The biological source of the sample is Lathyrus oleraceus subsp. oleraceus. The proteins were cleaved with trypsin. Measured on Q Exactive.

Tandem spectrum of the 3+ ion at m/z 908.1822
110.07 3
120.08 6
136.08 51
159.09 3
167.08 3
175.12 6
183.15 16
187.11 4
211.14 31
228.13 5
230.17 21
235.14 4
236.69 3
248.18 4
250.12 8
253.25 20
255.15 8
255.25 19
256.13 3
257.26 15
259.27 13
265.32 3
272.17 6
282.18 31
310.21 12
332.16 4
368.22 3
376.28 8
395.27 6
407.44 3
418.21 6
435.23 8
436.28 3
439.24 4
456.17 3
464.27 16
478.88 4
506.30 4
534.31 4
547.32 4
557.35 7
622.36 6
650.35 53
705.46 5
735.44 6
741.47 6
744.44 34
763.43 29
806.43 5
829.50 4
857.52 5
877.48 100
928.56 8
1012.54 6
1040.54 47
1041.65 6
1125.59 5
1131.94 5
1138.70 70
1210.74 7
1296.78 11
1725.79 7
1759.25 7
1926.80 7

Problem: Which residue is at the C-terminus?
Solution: Arginine, R.

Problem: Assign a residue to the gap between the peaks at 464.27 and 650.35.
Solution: The match is tryptophan (W): gap 186.08, residue mass 186.08.

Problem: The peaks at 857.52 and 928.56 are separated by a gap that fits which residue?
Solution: The gap equals 71.04 and corresponds to alanine (A), which has a residue mass of 71.04.

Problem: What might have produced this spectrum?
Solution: (+229.16)-SFWINYVSSLSAPLAIPLVYPR (99%)

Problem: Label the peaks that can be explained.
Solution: {"175.12": "y(1)", "272.17": "y(2)", "435.23": "y(3)", "534.31": "y(4)", "744.44": "y(6)", "857.52": "y(7)", "928.56": "y(8)", "1041.65": "y(9)", "1138.70": "y(10)", "1296.78": "y(12)", "464.27": "b(2)", "650.35": "b(3)", "763.43": "b(4)", "877.48": "b(5)", "1040.54": "b(6)", "255.15": "y(2)-NH3", "418.21": "y(3)-NH3", "436.28": "a(2)", "622.36": "a(3)", "735.44": "a(4)", "1012.54": "a(6)", "183.15": "PL-CO internal", "187.11": "VS internal", "211.14": "PL internal", "228.13": "IN internal", "282.18": "APL internal", "310.21": "PLV internal", "395.27": "PLAI internal", "120.08": "imm F", "136.08": "imm Y", "159.09": "imm W", "230.17": "tag ion"}

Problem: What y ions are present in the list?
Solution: y1, y2, y3, y4, y6, y7, y8, y9, y10 and y12.

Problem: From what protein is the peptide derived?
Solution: Protein transport protein Sec24-like At4g32640 (KIW84_066222, A0A9D4WF72, Pisum sativum), residues 917 to 938.

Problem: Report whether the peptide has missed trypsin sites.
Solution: None were missed.